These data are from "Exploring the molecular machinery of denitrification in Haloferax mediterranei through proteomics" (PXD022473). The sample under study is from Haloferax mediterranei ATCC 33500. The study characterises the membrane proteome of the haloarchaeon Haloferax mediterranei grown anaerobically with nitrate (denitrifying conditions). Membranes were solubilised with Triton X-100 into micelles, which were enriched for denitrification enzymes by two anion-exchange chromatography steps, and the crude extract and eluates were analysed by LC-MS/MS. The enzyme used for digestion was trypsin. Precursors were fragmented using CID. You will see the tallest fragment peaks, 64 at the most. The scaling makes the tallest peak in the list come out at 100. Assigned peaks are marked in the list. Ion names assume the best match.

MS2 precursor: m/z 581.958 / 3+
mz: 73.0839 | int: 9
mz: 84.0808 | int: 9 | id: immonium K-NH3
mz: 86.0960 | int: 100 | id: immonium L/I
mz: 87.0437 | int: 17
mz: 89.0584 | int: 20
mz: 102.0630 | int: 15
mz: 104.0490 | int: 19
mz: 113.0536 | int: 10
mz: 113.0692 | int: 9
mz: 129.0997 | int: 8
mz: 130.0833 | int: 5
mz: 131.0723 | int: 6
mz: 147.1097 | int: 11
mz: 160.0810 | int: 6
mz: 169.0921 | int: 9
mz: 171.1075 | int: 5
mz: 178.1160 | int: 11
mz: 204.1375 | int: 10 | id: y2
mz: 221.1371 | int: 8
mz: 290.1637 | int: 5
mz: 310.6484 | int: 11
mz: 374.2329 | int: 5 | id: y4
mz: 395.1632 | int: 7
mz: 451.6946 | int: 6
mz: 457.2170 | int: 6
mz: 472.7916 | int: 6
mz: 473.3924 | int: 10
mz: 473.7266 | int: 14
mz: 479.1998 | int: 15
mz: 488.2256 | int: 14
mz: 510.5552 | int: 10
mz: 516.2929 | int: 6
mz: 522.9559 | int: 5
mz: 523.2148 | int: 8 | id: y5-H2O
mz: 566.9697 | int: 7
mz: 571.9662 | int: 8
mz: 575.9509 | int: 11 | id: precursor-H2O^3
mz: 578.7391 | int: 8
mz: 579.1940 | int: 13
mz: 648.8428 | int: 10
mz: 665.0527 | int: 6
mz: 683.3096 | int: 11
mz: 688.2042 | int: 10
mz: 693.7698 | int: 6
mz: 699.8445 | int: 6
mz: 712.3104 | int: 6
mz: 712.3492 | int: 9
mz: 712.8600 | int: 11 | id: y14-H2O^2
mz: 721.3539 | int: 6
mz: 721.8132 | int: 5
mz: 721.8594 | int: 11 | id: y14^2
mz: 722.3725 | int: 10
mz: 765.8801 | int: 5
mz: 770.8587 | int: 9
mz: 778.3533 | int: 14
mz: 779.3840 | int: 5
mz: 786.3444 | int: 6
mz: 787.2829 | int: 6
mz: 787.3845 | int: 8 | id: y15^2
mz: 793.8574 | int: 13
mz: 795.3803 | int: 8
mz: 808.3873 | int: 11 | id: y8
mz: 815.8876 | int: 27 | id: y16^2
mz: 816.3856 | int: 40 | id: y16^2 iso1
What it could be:
1. LGMFSVISTPAVEVAGK and a calcium ion in place of two protons (+37.947 Da), position not fixed by the fragments: possible
Neutral mass: 1742.852 Da